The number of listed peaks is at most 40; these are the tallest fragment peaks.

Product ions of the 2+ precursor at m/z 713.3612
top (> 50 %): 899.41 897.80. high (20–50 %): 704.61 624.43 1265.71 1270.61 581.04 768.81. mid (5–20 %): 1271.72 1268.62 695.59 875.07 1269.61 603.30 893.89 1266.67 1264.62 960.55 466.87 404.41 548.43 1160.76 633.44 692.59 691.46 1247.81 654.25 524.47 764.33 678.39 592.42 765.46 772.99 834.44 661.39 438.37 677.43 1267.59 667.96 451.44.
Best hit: [TMTpro]-MRPGEATLSC[Carbamidomethyl] (0.95)
Modified residues: a TMTpro tag on the N-terminus and carbamidomethylation on C10
Monoisotopic mass: 1424.7077 Da
Error: +0.1 ppm
Explained intensity: 24%
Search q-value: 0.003
Taxon: Homo sapiens
Precursor neutral mass: 1424.708 Da
Fragment annotation: 704.61 = p-H2O²⁺, 624.43 = b9²⁺, 581.04 = b8²⁺, 1160.76 = b8, 1247.81 = b9, 524.47 = b7²⁺, 592.42 = b2, 834.44 = y8, 661.39 = a3, 438.37 = b5²⁺

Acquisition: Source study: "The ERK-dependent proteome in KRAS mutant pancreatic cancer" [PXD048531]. Sample organism: Homo sapiens. Recorded for this sample: material: cultured cells; health: pancreatic ductal adenocarcinoma (KRAS mutant); extract: total peptides (global proteome); multiplexed conditions: SCH772984 1 uM vs vehicle (DMSO), 1 h and 24 h; fraction: 16. Protease: trypsin. The measurements used Orbitrap Fusion Lumos as the mass spectrometer and CID for fragmentation. The fragment scans are low resolution (about ±0.5 m/z).